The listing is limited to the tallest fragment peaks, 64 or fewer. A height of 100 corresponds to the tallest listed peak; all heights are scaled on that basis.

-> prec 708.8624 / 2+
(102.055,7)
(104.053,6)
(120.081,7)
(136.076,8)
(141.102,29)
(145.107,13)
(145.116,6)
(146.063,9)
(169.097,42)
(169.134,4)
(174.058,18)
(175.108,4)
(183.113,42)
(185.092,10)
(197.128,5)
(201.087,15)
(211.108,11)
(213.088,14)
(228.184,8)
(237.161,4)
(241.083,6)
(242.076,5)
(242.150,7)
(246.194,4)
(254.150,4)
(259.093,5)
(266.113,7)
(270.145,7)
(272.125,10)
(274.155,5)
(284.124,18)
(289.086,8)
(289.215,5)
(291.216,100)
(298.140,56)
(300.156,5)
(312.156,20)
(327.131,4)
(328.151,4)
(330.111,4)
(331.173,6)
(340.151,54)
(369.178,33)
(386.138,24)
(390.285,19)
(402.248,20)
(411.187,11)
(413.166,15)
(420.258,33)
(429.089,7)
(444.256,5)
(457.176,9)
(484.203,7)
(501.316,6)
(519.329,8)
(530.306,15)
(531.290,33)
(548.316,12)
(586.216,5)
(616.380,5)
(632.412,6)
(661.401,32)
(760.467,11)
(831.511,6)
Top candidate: (ac)-MDPAEAVLQEK(itraq4) (99%)
Modifications: acetylation on the N-terminus and an iTRAQ 4-plex tag on K11 | Mass error: +1.0 ppm | Explained intensity: 52% | Cleavages seen: 10 of 10 | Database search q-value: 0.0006
Annotation:
E immonium: 102.055
M immonium: 104.053
a1: 146.063
b1: 174.058
internal AEA: 272.125
internal DPA: 284.124
b2: 289.086
y1: 291.216
internal PAE: 298.140
internal EAV: 300.156
internal PAEA: 369.178
b3: 386.138
y2-H2O: 402.248
internal DPAE: 413.166
y2: 420.258
b4: 457.176
y3-H2O: 530.306
y3-NH3: 531.290
y3: 548.316
b5: 586.216
y4: 661.401
y5: 760.467
y6: 831.511

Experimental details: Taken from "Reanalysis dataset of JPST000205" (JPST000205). Origin (species): Homo sapiens. Sample details: strain: HCT116; material: cells; health: colorectal cancer; itraq mix: metastatic clone (116, 117) vs non-metastatic parent clone (114, 115). The proteins were cleaved with trypsin. MS used: LTQ Orbitrap Velos.